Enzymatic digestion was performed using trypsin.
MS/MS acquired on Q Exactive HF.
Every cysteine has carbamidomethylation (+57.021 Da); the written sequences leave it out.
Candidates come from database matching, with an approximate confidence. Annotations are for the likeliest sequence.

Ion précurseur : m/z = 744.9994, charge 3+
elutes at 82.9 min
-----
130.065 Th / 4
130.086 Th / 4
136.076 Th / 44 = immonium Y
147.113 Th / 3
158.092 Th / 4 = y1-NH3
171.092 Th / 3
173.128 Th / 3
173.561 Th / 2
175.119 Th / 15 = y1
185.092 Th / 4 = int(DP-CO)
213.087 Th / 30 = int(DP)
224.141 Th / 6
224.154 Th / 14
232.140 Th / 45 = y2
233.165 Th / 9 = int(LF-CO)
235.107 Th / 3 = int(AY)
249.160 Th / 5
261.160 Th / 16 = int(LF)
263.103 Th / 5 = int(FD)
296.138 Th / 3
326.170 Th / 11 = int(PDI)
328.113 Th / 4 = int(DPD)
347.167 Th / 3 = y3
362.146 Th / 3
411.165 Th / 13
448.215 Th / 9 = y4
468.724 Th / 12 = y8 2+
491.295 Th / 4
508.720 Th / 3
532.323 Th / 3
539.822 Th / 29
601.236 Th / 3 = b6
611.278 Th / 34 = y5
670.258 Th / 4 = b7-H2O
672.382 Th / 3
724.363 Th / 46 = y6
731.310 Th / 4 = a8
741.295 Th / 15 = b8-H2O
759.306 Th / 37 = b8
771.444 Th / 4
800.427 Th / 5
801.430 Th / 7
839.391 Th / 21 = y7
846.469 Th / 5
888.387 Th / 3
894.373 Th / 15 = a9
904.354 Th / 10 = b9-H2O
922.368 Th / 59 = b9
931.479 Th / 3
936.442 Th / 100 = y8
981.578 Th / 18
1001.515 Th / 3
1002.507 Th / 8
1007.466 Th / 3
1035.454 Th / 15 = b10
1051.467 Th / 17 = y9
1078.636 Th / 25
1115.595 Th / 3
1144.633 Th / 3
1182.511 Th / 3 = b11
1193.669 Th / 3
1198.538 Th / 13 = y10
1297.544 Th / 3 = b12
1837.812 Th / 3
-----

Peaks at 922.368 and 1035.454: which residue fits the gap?
Measured gap 113.086 versus residue mass 113.084: a match to leucine or isoleucine (L/I).

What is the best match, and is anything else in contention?
FGHGDSSAYLFDPDIYTDGR
Match confidence: confident, 99%
Alternative assignments: nothing close